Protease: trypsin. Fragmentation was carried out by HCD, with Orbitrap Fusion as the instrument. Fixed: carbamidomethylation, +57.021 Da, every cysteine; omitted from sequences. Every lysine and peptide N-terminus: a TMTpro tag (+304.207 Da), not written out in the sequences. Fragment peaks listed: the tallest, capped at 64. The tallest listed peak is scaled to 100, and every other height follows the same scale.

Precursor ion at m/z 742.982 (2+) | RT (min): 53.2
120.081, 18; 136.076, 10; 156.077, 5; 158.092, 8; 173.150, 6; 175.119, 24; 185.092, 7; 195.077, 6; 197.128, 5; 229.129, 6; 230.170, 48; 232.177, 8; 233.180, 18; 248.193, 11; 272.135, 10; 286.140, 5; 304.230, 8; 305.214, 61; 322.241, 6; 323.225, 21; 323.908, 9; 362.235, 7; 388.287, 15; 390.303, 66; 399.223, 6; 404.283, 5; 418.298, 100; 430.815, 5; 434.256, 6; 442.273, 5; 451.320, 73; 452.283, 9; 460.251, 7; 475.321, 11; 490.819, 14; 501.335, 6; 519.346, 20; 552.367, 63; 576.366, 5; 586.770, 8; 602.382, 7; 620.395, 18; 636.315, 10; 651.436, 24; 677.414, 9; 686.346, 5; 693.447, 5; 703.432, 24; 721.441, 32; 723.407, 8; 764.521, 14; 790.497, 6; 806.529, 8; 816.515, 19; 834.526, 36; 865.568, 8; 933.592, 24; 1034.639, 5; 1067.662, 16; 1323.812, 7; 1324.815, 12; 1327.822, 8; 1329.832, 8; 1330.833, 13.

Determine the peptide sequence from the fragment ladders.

Precursor neutral mass is 1483.949 Da (m/z 742.982, charge state 2+).

Start at 19.018 (water plus a proton) and follow the y series from the C-terminus:
y1 451.320: +432.302 = K(+304.21)
y2 552.367: +101.047 = T
y3 651.436: +99.069 = V
y4 764.521: +113.085 = L/I
y5 865.568: +101.047 = T
y7 1067.662: +202.094 = possibly A + M, or T + T
Remaining mass between the last y ion and MH+: 417.29 = L/I with the terminal +304.21

In the b series, reading runs from the N-terminus and begins at a proton (1.007):
b1 418.298: +417.291 = L/I with the terminal +304.21
b2 519.346: +101.048 = T
b3 620.395: +101.049 = T
b4 721.441: +101.046 = T
b5 834.526: +113.085 = L/I
b6 933.592: +99.066 = V
b7 1034.639: +101.047 = T
Gap from the last b ion to MH+ - H2O: 432.31 = K(+304.21)

matched_peptide = ITTTLVTK; calculated_mass = 1483.947 Da. The mass differences alone cannot distinguish L from I.

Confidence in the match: near certain
Peaks accounted for: 305.214: intact tag; 390.303: a1; 418.298: b1; 451.320: y1; 501.335: b2-H2O; 519.346: b2; 552.367: y2; 602.382: b3-H2O; 620.395: b3; 651.436: y3; 693.447: a4; 703.432: b4-H2O; 721.441: b4; 764.521: y4; 806.529: a5; 816.515: b5-H2O; 834.526: b5; 865.568: y5; 933.592: b6; 1034.639: b7; 1067.662: y7